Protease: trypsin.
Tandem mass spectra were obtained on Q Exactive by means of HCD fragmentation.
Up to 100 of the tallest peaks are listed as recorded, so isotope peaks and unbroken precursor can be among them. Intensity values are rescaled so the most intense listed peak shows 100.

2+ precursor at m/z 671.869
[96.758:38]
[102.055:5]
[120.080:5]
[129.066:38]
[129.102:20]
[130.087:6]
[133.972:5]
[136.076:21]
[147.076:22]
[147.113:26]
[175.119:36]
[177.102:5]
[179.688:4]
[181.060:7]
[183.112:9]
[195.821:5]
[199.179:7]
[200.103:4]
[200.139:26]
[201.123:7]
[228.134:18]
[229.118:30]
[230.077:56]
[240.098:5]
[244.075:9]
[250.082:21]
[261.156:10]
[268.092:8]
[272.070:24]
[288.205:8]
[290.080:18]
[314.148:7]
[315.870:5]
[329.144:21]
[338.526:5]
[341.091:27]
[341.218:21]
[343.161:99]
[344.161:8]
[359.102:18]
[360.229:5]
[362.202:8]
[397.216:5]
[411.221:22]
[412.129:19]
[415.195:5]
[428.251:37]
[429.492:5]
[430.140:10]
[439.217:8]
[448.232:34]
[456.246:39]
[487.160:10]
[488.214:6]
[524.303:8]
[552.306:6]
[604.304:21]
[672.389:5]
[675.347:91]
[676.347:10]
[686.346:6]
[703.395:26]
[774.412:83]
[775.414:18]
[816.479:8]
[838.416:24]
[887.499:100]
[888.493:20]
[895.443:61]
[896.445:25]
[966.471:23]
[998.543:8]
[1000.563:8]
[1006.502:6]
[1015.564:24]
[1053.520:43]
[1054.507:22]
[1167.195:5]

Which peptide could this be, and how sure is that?
LDNLLVANQTNK (99%)

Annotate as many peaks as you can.
129.102 y1-H2O, 130.087 y1-NH3, 147.113 y1, 201.123 a2, 229.118 b2, 261.156 y2, 314.148 int ANQ, 341.218 int NLL, 343.161 b3, 344.161 b3 M+1, 362.202 y3, 415.195 int ANQT, 428.251 a4, 439.217 b4-NH3, 456.246 b4, 552.306 b5-NH3, 604.304 y5, 675.347 y6, 676.347 y6 M+1, 774.412 y7, 775.414 y7 M+1, 887.499 y8

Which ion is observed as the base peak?
m/z: 887.499 | Ion: y8 | Description: the last 8 residues (LVANQTNK), charge 1+

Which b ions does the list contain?
b2, b3 and b4.

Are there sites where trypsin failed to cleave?
No.